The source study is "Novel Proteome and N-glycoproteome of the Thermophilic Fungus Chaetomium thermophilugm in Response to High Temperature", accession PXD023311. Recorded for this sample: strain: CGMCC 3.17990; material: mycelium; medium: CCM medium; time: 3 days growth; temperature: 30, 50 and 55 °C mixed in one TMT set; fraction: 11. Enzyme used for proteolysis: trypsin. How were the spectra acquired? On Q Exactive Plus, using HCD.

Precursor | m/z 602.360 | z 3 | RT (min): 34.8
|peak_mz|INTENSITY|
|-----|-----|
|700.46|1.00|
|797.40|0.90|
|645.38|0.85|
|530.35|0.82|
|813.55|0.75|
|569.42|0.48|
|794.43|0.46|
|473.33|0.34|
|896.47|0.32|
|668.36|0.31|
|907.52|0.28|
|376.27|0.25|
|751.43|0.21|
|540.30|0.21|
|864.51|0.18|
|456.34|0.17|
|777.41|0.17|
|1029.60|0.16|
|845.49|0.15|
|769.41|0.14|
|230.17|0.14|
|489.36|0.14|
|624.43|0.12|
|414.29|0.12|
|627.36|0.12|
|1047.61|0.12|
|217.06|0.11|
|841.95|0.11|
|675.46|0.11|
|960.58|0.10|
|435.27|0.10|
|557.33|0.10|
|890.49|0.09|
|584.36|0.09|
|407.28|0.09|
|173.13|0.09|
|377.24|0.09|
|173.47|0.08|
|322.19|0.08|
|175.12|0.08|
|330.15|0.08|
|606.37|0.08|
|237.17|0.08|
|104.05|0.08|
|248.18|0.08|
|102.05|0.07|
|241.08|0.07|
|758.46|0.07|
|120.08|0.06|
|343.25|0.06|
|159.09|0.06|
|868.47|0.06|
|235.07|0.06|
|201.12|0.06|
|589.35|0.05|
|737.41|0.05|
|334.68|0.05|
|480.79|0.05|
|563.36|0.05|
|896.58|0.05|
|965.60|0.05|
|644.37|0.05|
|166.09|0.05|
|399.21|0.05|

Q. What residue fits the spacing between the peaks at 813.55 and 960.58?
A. The gap is 147.03, which matches methionine (M) with oxidation, residue mass 147.04.

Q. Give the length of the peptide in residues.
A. Residue count: 12.

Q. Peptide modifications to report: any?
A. Modified: yes (a TMT 6/10/11-plex tag on the N-terminus, oxidation on M6 and a TMT 6/10/11-plex tag on K12).

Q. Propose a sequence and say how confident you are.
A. [+229.1629]-LIIMLM[+15.9949]SIDGPK[+229.1629] [0.99]

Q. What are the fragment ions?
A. b4 (700.46); y4 (645.38); y3 (530.35); b5 (813.55); b3 (569.42); y2 (473.33); y1 (376.27); b2 (456.34); b7-H2O (1029.60); y6 (845.49); cleaved tag (230.17); y4-H2O (627.36); b7 (1047.61); int. M[+15.9949]S-H2O (217.06); b6 (960.58); int. SI-CO (173.13); y2++ (237.17); imm(M) (104.05); y5 (758.46); b1 (343.25); int. M[+15.9949]S (235.07); int. SI (201.12); b6-CH4SO (896.58)

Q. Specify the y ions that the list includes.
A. y1, y2, y3, y4, y5 and y6.

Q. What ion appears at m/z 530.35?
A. It is y3 at m/z 530.35: the last 3 residues (GPK), charge 1+.

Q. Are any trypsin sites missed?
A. No missed cleavages.